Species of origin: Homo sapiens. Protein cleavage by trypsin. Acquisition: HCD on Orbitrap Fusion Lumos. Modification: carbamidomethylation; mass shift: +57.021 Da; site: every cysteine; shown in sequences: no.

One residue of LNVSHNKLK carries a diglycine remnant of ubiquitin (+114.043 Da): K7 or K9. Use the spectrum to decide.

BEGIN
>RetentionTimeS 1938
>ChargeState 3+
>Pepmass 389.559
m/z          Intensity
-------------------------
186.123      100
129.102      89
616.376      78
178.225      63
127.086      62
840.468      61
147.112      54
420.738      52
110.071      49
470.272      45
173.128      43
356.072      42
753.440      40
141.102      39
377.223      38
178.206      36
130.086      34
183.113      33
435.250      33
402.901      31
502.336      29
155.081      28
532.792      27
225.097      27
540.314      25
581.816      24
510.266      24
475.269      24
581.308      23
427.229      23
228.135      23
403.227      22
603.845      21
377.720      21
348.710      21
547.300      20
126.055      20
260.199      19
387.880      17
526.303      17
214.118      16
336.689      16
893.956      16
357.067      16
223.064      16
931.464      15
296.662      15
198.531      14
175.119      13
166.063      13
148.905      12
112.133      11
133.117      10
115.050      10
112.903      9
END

What is seen for y1 at 147.112 and y2 at 260.199 fits K7 and does not fit K9. The modified site is K7, giving LNVSHNK(gg)LK.

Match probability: 99%
Annotated peaks: 129.102 [y1-H2O], 616.376 [y4], 840.468 [y6], 147.112 [y1], 420.738 [y6^2], 110.071 [imm H], 470.272 [y7^2], 753.440 [y5], 377.223 [y5^2], 130.086 [y1-NH3], 502.336 [y3], 228.135 [b2], 260.199 [y2]